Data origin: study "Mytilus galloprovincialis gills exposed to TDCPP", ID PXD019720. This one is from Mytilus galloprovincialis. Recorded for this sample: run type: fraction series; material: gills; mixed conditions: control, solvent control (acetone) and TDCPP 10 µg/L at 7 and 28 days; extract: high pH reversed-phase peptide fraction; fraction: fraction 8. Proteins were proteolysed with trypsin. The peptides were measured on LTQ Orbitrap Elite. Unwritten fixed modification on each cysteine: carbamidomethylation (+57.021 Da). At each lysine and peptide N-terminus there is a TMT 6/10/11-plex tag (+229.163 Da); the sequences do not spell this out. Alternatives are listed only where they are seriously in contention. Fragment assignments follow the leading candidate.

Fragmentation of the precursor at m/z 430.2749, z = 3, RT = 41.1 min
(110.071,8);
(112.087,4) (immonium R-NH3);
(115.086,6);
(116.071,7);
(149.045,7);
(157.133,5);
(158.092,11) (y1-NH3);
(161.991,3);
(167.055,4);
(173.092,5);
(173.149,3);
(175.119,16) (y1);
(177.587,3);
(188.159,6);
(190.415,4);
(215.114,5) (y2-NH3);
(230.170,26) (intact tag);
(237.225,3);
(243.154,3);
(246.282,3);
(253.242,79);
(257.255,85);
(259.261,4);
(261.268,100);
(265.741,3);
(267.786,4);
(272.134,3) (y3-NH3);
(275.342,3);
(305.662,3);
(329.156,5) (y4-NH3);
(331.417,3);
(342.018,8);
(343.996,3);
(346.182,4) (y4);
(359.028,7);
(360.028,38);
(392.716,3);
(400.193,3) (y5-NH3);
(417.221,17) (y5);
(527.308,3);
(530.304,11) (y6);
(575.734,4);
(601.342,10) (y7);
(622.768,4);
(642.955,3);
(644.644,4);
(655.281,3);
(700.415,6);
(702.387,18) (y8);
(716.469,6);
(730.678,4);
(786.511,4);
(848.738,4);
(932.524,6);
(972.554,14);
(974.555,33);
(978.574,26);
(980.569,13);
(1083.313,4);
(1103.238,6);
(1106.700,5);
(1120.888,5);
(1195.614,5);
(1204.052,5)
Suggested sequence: KTALAGGGR
Assignment confidence: highly likely, 90%
Modifications: only the fixed ones | Monoisotopic mass: 1287.8029 Da | Precursor error: +0.0 ppm | Explained intensity: 19% | From protein: Centrin-1 (MGAL_10B060771, A0A8B6BX68) | Taxon: Mytilus galloprovincialis | Observed mass: 1287.803 Da | Order not shown by the fragments: none